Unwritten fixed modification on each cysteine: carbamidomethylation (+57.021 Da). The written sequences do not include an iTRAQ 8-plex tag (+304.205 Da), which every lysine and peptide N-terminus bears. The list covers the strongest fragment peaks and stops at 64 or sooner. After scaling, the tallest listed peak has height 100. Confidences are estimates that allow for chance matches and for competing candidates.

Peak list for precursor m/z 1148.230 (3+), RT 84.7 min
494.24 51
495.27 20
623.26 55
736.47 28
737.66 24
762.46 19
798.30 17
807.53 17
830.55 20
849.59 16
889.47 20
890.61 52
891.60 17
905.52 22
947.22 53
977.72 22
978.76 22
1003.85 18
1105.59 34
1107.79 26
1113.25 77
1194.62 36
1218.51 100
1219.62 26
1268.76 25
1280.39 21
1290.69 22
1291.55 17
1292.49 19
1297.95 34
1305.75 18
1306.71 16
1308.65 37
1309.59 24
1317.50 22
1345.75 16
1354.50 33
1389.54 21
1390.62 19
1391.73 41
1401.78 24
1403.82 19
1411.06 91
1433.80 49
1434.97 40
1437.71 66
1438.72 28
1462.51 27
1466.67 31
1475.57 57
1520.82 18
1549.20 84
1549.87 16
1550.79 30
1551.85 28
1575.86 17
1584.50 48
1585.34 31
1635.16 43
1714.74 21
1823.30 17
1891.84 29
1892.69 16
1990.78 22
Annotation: 494.24 is y4; 623.26 is y5 +E; 736.47 is y6 +L; 849.59 is y7 +L; 1194.62 is y10 +SEE; 1308.65 is y11 +N; 1437.71 is y12 +E; 1550.79 is y13 +L; 1113.25 is y19^2; 1462.51 is y25^2; 762.46 is b4; 890.61 is b5 +Q; 1105.59 is b7 +SQ; 1305.75 is b9 +LS; 1433.80 is b10 +Q; 947.22 is b14^2; 1003.85 is b15^2 +L; 1297.95 is b20^2; 1354.50 is b21^2 +L; 1411.06 is b22^2 +L; 1475.57 is b23^2 +E; 1549.20 is b24^2 +F; 1584.50 is b25^2 +A; 1635.16 is b26^2 +T; 1290.69 is y11-18; 1401.78 is b22-18^2; 495.27 is y4 isotope; 891.60 is b5 isotope; 1291.55 is y11-18 isotope; 1306.71 is b9 isotope; 1309.59 is y11 isotope; 1434.97 is b10 isotope; 1438.72 is y12 isotope; 1551.85 is y13 isotope
Candidate sequences:
1) SQELQSQLSQCNNALENSEELLEFATR (0.99)
Intensity explained: 64% | Bond coverage: 18 of 26 | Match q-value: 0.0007 | Order not fixed by the main ion series: S1-Q2, E3-L4, S6-Q7, C11-A14, S18-E20

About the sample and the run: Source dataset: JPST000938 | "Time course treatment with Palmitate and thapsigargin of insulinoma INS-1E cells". Organism: Rattus rattus. Recorded for this sample: material: INS-1E insulinoma cells; strain: INS-1E. Digest: trypsin. Spectra were acquired by CID fragmentation; the instrument was LTQ Orbitrap Velos. Fragments were measured at unit resolution, so match them within 0.5 m/z.